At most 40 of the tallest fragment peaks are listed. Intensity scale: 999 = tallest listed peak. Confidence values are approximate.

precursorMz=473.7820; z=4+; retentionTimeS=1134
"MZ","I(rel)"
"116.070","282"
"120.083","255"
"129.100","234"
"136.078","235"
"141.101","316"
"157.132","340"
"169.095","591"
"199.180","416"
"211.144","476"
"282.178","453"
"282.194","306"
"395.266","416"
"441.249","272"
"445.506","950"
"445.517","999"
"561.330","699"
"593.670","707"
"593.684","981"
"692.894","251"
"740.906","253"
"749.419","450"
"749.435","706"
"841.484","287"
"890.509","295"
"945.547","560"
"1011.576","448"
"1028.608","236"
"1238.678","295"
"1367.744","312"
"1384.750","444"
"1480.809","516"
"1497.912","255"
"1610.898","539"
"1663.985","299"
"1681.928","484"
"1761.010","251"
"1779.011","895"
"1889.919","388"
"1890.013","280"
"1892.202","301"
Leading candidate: LPALLENLKLRKQNNGA - 0.90
Calculated monoisotopic mass: 1891.1003 Da; Intensity explained: 63%; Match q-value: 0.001; Measured neutral mass: 1891.099 Da
Annotation:
* 141.101 = int. PA-CO
* 169.095 = int. PA
* 211.144 = b_2
* 282.178 = b_3
* 395.266 = b_4
* 445.506 = y_16++++
* 561.330 = y_15+++
* 593.684 = y_16+++
* 692.894 = y_12++
* 740.906 = y_13-NH3++
* 749.435 = y_13++
* 841.484 = y_15++
* 1011.576 = y_9-NH3
* 1028.608 = y_9
* 1238.678 = y_11-NH3
* 1367.744 = y_12-NH3
* 1384.750 = y_12
* 1480.809 = y_13-NH3
* 1610.898 = y_14
* 1663.985 = y_15-H2O
* 1681.928 = y_15
* 1761.010 = y_16-H2O
* 1779.011 = y_16

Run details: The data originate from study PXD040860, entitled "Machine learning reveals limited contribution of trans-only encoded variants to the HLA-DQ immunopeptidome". The sample is from Homo sapiens. The analysis was done without digesting the sample with a protease. Note that the instrument was TripleTOF 5600.